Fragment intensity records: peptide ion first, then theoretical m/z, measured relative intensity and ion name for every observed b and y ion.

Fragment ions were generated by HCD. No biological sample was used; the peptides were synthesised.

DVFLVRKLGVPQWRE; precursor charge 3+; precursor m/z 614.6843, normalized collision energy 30
148.06	2	y1
159.09	1	immonium W
215.10	28	b2
304.16	1	y2
358.18	56	y5++
362.17	17	b3
407.71	1	y6++
429.76	1	b7++
475.26	4	b4
486.31	5	b8++
490.24	6	y3
514.82	2	b9++
556.81	1	y9++
564.35	3	b10++
574.32	1	b5
618.30	7	y4
634.86	6	y10++
676.91	1	b12++
684.40	25	y11++
715.35	69	y5
730.42	1	b6
740.94	38	y12++
814.48	100	y13++
858.52	4	b7
871.44	11	y7
971.60	1	b8
984.53	2	y8
1028.63	1	b9
1112.62	1	y9
1127.69	9	b10

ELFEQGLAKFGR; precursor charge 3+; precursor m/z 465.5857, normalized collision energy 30
175.12	5	y1
232.14	12	y2
243.13	10	b2
254.16	6	y4++
289.67	8	y5++
346.22	3	y6++
374.73	39	y7++
379.21	44	y3
438.76	50	y8++
503.28	82	y9++
507.30	30	y4
508.77	1	b9++
576.81	100	y10++
578.34	51	y5
582.31	1	b10++
633.35	4	y11++
691.42	12	y6
748.45	45	y7
876.51	23	y8
1005.55	3	y9

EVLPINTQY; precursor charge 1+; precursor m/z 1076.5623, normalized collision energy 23
229.12	1	b2
310.14	2	y2
342.20	2	b3
411.19	1	y3
439.26	2	b4
525.23	7	y4
552.34	5	b5
666.38	7	b6
735.37	100	y6
767.43	12	b7
848.45	19	y7
895.49	12	b8
947.52	1	y8

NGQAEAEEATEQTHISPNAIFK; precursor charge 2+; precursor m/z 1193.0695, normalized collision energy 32
147.11	21	y1
294.18	69	y2
300.13	63	b3
371.17	45	b4
407.27	25	y3
478.30	15	y4
500.21	25	b5
689.40	63	y6
700.29	15	b7
776.43	100	y7
829.33	17	b8
889.51	32	y8
1026.57	35	y9
1127.62	15	y10
1255.68	17	y11
1384.72	29	y12
1485.77	27	y13
1609.71	24	b15

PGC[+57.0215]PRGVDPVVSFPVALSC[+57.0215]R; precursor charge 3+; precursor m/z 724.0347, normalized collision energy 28
155.08	1	b2
168.08	1	y2++
175.12	4	y1
315.11	3	b3
335.15	1	y2
362.68	1	b7++
401.72	34	y7++
420.20	14	b8++
422.18	5	y3
468.72	9	b9++
475.25	6	y8++
518.26	32	b10++
518.77	17	y9++
535.27	8	y4
567.79	18	b11++
568.30	12	y10++
606.30	15	y5
611.31	19	b12++
666.36	2	y12++
684.84	3	b13++
705.37	9	y6
733.37	2	b14++
802.42	100	y7
818.42	1	b16++
839.38	21	b8
936.44	3	b9
949.49	11	y8
1035.50	12	b10
1036.52	27	y9
1037.02	2	y19++
1134.57	4	b11
1135.59	11	y10
1221.60	3	b12
1331.71	2	y12
1368.67	8	b13

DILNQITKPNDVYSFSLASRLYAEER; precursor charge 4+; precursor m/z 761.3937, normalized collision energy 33
175.12	40	y1
229.12	44	b2
304.16	27	y2
342.20	9	b3
456.25	9	b4
512.26	2	y8++
584.30	7	b5
604.33	8	y10++
647.84	18	y11++
697.39	5	b6
706.35	7	y18+++
721.38	17	y12++
749.05	11	y19+++
764.89	34	y13++
780.39	10	y6
782.73	4	y20+++
820.42	4	y21+++
846.42	48	y14++
895.96	14	y15++
901.12	5	y23+++
938.82	5	y24+++
953.47	9	y16++
1010.49	13	y17++
1010.52	13	b18++
1059.02	100	y18++
1123.07	6	y19++
1173.59	23	y20++

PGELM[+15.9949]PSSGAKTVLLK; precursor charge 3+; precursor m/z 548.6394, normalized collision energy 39
147.11	78	y1
155.08	55	b2
260.20	42	y2
284.12	100	b3
351.25	2	y6++
373.28	22	y3
386.77	2	y7++
397.21	89	b4
415.28	3	y8++
458.79	7	y9++
472.35	13	y4
502.31	8	y10++
544.24	60	b5
550.84	44	y11++
573.40	27	y5
586.78	11	b12++
624.36	5	y12++
636.32	5	b13++
680.90	1	y13++
701.49	13	y6
745.42	2	y14++
772.53	6	y7
773.93	2	y15++
829.55	17	y8
872.38	3	b9
916.58	22	y9
943.42	9	b10
1003.61	14	y10
1071.51	3	b11
1100.67	52	y11

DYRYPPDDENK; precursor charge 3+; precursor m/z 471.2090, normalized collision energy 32
147.11	56	y1
218.10	3	b3++
261.16	23	y2
279.10	3	b2
299.63	3	b4++
348.16	19	b5++
359.16	4	y6++
390.20	10	y3
407.68	15	y7++
435.20	75	b3
505.23	24	y4
567.26	6	y9++
598.26	100	b4
620.25	28	y5
648.80	2	y10++
695.31	2	b5
717.30	65	y6
814.36	4	y7